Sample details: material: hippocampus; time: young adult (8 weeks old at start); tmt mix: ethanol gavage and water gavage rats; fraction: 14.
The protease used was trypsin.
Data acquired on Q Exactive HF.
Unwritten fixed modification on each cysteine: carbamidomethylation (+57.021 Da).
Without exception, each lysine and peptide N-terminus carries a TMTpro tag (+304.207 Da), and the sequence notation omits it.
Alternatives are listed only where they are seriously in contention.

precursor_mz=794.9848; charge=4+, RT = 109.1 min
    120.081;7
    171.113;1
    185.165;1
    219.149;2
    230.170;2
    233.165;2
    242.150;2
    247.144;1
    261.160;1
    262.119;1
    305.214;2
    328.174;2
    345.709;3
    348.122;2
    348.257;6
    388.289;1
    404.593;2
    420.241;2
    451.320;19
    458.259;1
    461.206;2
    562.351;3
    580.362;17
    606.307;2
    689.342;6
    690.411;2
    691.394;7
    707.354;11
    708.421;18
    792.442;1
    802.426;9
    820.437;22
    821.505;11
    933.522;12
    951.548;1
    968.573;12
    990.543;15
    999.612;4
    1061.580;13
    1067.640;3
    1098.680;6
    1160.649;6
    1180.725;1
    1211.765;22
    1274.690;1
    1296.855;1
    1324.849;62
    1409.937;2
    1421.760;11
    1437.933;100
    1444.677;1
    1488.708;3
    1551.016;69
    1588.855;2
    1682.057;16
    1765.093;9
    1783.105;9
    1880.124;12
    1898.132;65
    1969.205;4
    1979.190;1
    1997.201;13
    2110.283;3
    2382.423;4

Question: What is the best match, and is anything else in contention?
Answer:
1. FKDVLLLLMTDVLVFLQEK, almost certain, 99%

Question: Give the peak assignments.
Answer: 120.08 Imm-F | 219.15 int. VF-CO | 233.17 int. FL-CO | 242.15 int. LQ | 247.14 int. VF | 261.16 int. FL | 305.21 whole tag | 345.71 y3-H2O²⁺ | 348.12 int. MTD | 451.32 y1 | 461.21 int. LMTD | 562.35 y2-H2O | 580.36 y2 | 690.41 y3-H2O | 691.39 y3-NH3 | 708.42 y3 | 821.51 y4 | 951.55 y5-NH3 | 968.57 y5 | 999.61 b3 | 1067.64 y6 | 1098.68 b4 | 1180.73 y7 | 1211.77 b5 | 1296.86 a6 | 1324.85 b6 | 1409.94 a7 | 1437.93 b7 | 1551.02 b8 | 1682.06 b9 | 1765.09 b10-H2O | 1783.11 b10 | 1880.12 b11-H2O | 1898.13 b11 | 1969.21 a12 | 1979.19 b12-H2O | 1997.20 b12 | 2110.28 b13

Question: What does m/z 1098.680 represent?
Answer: mz=1098.680; ion=b4; description=the first 4 residues (FKDV), charge 1+

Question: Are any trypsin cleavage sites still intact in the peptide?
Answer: 1, after K2.